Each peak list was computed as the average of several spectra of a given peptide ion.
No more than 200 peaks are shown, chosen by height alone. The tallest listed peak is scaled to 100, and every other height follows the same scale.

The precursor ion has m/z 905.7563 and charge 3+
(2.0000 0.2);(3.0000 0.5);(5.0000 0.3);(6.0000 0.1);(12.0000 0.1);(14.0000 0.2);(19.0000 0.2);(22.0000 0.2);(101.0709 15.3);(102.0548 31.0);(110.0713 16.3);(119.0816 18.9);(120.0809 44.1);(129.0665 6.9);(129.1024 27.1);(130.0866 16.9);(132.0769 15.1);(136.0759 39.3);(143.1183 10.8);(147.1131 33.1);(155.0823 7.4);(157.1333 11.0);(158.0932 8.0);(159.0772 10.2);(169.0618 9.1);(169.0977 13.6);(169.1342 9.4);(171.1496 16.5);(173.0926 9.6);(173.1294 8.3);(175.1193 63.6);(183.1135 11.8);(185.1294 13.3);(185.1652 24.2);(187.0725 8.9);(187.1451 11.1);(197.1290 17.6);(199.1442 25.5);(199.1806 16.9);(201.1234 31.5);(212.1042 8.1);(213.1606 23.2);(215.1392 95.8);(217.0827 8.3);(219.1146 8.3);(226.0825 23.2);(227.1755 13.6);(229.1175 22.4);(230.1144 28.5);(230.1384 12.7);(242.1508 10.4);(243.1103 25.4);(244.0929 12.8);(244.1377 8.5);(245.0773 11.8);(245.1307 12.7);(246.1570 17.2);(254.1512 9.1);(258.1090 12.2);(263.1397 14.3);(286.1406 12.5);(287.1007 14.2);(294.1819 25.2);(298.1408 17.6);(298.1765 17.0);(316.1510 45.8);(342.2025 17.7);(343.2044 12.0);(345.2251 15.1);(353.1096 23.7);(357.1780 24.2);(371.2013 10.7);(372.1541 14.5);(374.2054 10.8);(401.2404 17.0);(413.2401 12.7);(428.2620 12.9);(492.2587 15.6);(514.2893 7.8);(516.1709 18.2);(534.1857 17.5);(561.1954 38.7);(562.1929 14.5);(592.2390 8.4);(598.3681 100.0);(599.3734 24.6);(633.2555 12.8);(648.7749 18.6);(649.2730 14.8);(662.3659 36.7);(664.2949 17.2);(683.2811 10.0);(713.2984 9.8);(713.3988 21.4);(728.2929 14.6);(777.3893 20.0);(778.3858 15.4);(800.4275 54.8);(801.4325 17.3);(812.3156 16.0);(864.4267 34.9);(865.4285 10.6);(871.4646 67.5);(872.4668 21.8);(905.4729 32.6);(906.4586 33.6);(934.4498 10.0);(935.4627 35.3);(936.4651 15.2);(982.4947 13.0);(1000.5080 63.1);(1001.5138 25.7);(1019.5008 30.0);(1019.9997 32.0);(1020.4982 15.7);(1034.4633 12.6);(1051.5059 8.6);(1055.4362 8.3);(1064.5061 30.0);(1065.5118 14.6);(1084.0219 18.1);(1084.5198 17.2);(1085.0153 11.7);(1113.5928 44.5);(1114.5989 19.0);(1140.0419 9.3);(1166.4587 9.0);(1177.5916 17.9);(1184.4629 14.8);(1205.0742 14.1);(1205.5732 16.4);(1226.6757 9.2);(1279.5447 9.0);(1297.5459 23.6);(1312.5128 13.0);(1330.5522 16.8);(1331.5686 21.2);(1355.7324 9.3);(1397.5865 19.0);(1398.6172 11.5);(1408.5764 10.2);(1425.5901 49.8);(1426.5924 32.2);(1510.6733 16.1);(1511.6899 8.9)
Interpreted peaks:
  101.07 imm. Q
  102.05 imm. E
  120.08 imm. F
  158.09 y1-NH3+
  175.12 y1+
  215.14 a2+
  246.16 y2+
  286.14 int(DGI)
  345.23 y3+
  357.18 b3+
  372.15 int(ENQ)
  428.26 y4-CH4SO+
  492.26 y4+
  598.37 y6-CH4SO+
  599.37 y6-CH4SO+ isotope
  662.37 y6+
  713.40 y7-CH4SO+
  777.39 y7+
  778.39 y7+ isotope
  800.43 y8-CH4SO+
  801.43 y8-CH4SO+ isotope
  864.43 y8+
  865.43 y8+ isotope
  871.46 y9-CH4SO+
  872.47 y9-CH4SO+ isotope
  935.46 y9+
  936.47 y9+ isotope
  1000.51 y10-CH4SO+
  1001.51 y10-CH4SO+ isotope
  1064.51 y10+
  1065.51 y10+ isotope
  1113.59 y11-CH4SO+
  1114.60 y11-CH4SO+ isotope
  1177.59 y11+
  1226.68 y12-CH4SO+
  1355.73 y13-CH4SO+
  1397.59 a12+
  1408.58 b12-NH3+
  1425.59 b12+
  1426.59 b12+ isotope
Possible peptides:
- IENQEGLNNFDEILEASDGIM(+15.99)VAR + a sodium ion in place of a proton (+21.982 Da) (site open), probability 0.99
From protein: Pyruvate kinase I (pykF, P0AD61); Organism: Escherichia coli

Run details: In terms of species, the sample is from Escherichia coli. Fragmentation technique: HCD.